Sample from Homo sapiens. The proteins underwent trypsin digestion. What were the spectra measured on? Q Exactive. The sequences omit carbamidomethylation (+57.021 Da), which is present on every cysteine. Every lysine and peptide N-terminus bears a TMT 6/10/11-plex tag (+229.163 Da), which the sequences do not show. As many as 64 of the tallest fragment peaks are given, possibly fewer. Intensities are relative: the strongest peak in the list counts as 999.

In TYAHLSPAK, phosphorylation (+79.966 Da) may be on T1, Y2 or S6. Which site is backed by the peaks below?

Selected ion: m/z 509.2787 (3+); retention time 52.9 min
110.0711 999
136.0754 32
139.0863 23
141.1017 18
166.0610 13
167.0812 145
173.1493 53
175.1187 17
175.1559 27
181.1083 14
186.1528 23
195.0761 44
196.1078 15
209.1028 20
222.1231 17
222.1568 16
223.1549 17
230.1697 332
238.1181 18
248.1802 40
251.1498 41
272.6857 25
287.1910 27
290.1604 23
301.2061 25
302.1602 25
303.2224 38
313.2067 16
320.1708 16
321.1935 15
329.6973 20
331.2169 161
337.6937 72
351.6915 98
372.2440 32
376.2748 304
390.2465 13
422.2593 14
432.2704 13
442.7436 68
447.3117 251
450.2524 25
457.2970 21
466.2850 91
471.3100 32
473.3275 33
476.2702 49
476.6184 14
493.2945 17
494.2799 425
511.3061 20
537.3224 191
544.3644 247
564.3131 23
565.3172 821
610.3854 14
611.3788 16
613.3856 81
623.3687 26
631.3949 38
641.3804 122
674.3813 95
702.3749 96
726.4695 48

When tested against b4++ at 351.6915, b2 at 494.2799 and b3 at 565.3172, the placement at S6 holds and the placement at Y2 does not. b1 at 331.2169, b2 at 494.2799 and b3 at 565.3172 can be matched with the modification on S6, but not with it on T1. So it is S6: TYAHLS(ph)PAK.

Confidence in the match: 99%
Ions assigned: 376.27 y1, 447.31 y2, 544.36 y3, 272.69 y3++, 331.22 b1, 494.28 b2, 565.32 b3, 702.37 b4, 351.69 b4++, 613.39 y4-H3PO4, 726.47 y5-H3PO4, 432.27 y6-H3PO4++, 476.27 b2-H2O, 442.74 b6-H3PO4++, 303.22 a1, 466.29 a2, 537.32 a3, 674.38 a4, 476.62 prec-H3PO4+++, 181.11 internal-AH-CO, 209.10 internal-AH, 223.15 internal-HL-CO, 251.15 internal-HL, 110.07 Imm-H, 136.08 Imm-Y, 230.17 whole tag